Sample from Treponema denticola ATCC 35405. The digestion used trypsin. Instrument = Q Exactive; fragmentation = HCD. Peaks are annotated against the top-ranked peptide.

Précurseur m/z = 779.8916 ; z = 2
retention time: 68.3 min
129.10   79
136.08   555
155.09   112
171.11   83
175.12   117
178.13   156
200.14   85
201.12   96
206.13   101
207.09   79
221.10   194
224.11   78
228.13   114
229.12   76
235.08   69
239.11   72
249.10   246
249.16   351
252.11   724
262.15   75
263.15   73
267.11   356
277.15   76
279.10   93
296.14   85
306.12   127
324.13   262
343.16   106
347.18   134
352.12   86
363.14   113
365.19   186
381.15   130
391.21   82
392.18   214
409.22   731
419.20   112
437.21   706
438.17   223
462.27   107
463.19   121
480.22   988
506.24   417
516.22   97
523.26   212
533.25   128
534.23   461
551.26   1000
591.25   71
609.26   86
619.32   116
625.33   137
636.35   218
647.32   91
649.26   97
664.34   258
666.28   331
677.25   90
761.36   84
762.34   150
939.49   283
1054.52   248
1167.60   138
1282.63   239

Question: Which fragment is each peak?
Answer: 136.08 = immonium Y, 249.16 = a2, 939.49 = y8, 1054.52 = y9, 1282.63 = y11, 392.18 = b3, 1167.60 = y10, 625.33 = y5, 175.12 = y1, 462.27 = y4, 277.15 = b2, 262.15 = y2

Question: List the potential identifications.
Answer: IYDLDSNLYTVSR (confidence 99%)

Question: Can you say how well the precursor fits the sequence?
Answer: Theoretical m/z = 779.8910, thus error = +0.7 ppm.

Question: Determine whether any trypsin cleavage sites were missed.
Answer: None.